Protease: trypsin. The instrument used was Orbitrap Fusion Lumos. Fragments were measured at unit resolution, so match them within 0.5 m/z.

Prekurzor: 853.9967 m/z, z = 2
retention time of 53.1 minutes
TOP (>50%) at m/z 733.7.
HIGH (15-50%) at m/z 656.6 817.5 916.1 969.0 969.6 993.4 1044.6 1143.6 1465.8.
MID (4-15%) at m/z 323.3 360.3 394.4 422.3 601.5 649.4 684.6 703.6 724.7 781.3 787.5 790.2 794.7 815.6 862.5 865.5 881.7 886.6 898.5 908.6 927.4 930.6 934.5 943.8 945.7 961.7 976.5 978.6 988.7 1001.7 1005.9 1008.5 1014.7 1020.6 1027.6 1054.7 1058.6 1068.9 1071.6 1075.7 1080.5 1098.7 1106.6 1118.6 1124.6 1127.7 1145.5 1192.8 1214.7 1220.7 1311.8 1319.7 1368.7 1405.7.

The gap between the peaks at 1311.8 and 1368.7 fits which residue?
A difference of 56.9 is observed; it matches glycine (G), residue mass 57.0.

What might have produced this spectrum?
KLPGPAVNLSEIQNVK, confident

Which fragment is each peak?
m/z 733.7: y14^2
m/z 1044.6: y9
m/z 1465.8: y14
m/z 817.5: y7
m/z 1143.6: y10
m/z 656.6: y12^2
m/z 930.6: y8
m/z 1106.6: b11
m/z 1368.7: y13
m/z 790.2: y15^2
m/z 1311.8: y12
m/z 862.5: a9
m/z 1214.7: y11
m/z 1027.6: y9-NH3
m/z 601.5: y5
m/z 360.3: y3
m/z 1319.7: a13

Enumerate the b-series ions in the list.
b11.